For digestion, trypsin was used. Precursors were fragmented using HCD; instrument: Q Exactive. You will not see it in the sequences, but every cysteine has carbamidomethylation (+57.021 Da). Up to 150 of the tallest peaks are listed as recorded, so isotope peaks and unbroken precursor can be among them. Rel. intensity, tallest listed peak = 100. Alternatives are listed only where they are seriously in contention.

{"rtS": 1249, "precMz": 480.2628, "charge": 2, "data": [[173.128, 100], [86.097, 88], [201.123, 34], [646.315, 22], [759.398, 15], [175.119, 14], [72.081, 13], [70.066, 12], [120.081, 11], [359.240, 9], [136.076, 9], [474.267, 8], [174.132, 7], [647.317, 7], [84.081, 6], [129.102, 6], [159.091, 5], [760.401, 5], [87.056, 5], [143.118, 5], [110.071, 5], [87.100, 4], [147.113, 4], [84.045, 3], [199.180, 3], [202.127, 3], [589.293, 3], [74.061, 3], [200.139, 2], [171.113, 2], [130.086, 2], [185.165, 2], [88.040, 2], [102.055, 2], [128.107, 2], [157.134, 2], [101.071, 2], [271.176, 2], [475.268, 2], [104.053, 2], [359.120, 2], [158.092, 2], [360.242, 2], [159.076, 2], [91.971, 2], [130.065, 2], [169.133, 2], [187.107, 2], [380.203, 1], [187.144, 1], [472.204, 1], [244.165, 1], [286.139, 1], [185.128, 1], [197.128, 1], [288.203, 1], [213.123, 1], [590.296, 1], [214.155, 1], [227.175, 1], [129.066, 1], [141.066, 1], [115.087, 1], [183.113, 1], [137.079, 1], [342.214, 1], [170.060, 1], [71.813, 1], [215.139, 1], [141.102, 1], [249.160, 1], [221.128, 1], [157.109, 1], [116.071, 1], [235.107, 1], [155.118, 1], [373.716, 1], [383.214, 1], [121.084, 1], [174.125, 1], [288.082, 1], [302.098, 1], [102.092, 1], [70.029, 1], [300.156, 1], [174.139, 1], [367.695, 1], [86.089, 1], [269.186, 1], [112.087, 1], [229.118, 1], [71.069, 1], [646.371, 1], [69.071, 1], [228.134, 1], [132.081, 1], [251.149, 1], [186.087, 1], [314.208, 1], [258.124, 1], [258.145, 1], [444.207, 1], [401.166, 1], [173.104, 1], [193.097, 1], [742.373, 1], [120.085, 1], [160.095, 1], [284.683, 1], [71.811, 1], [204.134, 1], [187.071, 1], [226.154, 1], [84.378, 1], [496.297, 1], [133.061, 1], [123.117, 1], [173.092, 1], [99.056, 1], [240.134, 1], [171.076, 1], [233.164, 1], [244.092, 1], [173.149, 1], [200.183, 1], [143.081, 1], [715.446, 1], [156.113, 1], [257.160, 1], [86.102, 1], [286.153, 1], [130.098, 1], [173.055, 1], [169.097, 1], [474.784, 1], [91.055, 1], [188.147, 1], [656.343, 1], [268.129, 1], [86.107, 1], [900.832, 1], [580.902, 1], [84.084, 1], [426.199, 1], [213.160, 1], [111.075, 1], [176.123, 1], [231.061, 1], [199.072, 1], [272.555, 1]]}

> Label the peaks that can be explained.
- 175.119: y1 +R
- 288.203: y2 +L
- 359.240: y3 +A
- 474.267: y4 +D
- 589.293: y5 +D
- 646.315: y6 +G
- 759.398: y7 +L
- 380.203: y7++
- 201.123: b2 +SL
- 314.208: b3 +L
- 157.109: y1-H2O
- 158.092: y1-NH3
- 271.176: y2-NH3
- 342.214: y3-NH3
- 742.373: y7-NH3
- 183.113: b2-H2O
- 173.128: a2
- 143.118: internal LG-CO
- 157.134: internal AL-CO
- 159.076: internal DA-CO
- 171.113: internal LG
- 173.055: internal GD
- 185.128: internal AL
- 187.071: internal DA
- 199.180: internal LL-CO
- 227.175: internal LL
- 231.061: internal DD
- 286.139: internal LGD
- 288.082: internal GDD
- 300.156: internal DAL
- 302.098: internal DDA
- 359.120: internal GDDA
- 401.166: internal LGDD
- 86.097: L/I immonium
- 88.040: D immonium
- 112.087: R-NH3 immonium
- 174.132: a2 isotope
- 176.123: y1 isotope
- 200.183: internal LL-CO isotope
- 202.127: b2 isotope
- 360.242: y3 isotope
- 475.268: y4 isotope
- 590.296: y5 isotope
- 647.317: y6 isotope
- 760.401: y7 isotope

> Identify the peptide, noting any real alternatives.
SLLGDDALR (99%)

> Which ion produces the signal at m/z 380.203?
The ion y7++ gives the peak at m/z 380.203; it corresponds to the last 7 residues (LGDDALR), charge 2+.

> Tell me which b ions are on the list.
b2 and b3.

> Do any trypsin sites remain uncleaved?
Zero.

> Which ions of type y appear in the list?
y1, y2, y3, y4, y5, y6 and y7.